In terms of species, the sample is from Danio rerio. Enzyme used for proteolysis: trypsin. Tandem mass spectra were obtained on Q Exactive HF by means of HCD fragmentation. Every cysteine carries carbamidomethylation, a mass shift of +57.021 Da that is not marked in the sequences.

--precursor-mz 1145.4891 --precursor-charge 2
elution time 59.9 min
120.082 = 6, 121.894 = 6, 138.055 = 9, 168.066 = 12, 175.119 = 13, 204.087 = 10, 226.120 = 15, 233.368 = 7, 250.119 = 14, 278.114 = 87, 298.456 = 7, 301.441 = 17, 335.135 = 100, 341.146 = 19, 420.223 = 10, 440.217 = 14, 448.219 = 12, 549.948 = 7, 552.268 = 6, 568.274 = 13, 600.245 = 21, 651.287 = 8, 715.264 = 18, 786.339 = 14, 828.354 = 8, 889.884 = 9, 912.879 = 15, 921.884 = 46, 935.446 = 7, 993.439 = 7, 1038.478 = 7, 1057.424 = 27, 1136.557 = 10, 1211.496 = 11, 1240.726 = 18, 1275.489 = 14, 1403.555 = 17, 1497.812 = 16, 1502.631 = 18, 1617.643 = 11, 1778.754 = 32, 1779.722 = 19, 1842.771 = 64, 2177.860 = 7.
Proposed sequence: NYGIPQDVQW[Dioxidation]NDIDYM[Oxidation]DR (prob. 90%)
Modifications: dioxidation on W10 and oxidation on M16; Elemental formula: C98H140N26O36S; Monoisotopic mass: 2288.9644 Da; Mass error: -0.3 ppm; Share of listed intensity explained: 77%; Source protein: Lysosomal alpha-glucosidase isoform X1 (gaa2, A0A8M3AXU8); Protein positions: 425-442; Organism: Danio rerio; Observed mass: 2288.964 Da; Order not fixed by the main ion series: N1-Y2, P5-Q6, N11-D12, Y15-D17
Interpreted peaks:
y1	175.12
int. PQ	226.12
a2	250.12
b2	278.11
b3	335.14
int. PQD	341.15
a4	420.22
int. PQDV	440.22
b4	448.22
int. PQDVQ	568.27
y4	600.25
y5	715.26
int. PQDVQW[Dioxidation]	786.34
y6	828.35
y14-CH4SO++	889.88
y14-H2O++	912.88
y14++	921.88
y8	1057.42
y9-CH4SO	1211.50
y9	1275.49
y10	1403.56
y11	1502.63
y12	1617.64
y14-CH4SO	1778.75
y14	1842.77